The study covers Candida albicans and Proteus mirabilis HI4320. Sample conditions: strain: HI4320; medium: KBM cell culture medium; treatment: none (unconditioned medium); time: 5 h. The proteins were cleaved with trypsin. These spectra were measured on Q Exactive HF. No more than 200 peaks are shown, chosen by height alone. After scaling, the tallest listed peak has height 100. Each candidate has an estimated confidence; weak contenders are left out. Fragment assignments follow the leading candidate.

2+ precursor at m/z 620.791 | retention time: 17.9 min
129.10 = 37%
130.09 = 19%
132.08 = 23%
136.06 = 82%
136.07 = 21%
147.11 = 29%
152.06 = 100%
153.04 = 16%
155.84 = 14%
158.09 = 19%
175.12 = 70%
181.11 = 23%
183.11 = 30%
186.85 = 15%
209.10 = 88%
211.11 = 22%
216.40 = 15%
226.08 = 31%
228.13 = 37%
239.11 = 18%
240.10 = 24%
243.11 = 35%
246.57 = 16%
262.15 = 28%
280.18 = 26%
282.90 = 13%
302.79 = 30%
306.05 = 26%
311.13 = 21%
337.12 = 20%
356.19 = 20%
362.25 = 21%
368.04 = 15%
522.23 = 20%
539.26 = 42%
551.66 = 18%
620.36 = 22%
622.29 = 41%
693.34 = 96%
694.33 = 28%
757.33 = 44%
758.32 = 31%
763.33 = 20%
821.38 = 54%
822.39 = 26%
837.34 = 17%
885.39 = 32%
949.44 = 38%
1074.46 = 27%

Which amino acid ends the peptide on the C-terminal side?
That is arginine (R).

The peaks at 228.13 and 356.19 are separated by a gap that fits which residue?
Gap 128.06: glutamine (Q), residue mass 128.06.

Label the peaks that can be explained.
175.12 y1+, 262.15 y2+, 539.26 y4+, 757.33 y6+, 885.39 y7+, 228.13 b2+, 356.19 b3+, 158.09 y1-NH3+, 522.23 y4-NH3+, 622.29 y5-CH4SO+, 949.44 y8-CH4SO+, 211.11 b2-NH3+, 136.07 immonium Y

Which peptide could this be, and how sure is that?
INQQAM(ox)NYSR
Probability: 0.99